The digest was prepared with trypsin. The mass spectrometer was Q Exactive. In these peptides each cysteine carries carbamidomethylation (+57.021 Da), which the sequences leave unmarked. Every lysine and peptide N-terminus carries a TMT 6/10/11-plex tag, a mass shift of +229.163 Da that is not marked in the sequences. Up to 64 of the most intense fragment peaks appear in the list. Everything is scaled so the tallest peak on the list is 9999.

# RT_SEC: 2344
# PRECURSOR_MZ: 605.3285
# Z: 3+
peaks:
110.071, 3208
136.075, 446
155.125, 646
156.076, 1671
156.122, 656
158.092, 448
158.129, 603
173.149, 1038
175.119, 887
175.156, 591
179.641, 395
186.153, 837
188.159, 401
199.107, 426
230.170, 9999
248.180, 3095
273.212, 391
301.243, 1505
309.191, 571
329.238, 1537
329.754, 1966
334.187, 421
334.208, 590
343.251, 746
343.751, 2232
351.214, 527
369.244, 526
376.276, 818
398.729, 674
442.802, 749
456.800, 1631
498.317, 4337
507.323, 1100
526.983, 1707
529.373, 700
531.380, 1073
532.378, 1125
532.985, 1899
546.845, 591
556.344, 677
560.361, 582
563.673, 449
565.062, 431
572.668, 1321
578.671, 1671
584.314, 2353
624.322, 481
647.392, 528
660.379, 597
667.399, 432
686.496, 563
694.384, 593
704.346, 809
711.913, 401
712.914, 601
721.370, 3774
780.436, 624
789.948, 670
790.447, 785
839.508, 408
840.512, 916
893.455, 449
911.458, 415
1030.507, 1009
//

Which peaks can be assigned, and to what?
Imm-H at 110.07; y1 at 156.08; tag ion at 230.17; a1 at 301.24; b1 at 329.24; b2++ at 343.75; internal-PPR at 351.21; b4++ at 456.80; b5-H3PO4++ at 498.32; b6-H3PO4++ at 546.85; parent-H3PO4+++ at 572.67; y5 at 624.32; b2 at 686.50; y10-H3PO4++ at 694.38; y6-NH3 at 704.35; y6 at 721.37; y9-H3PO4 at 1030.51

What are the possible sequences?
VKPET(ph)PPRQSH
Confidence: 99%

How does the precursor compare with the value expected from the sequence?
Expected m/z 605.3291; deviation -0.9 ppm.

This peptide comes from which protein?
Serine/arginine repetitive matrix protein 2 (SRRM2, Q9UQ35), residues 979 to 989.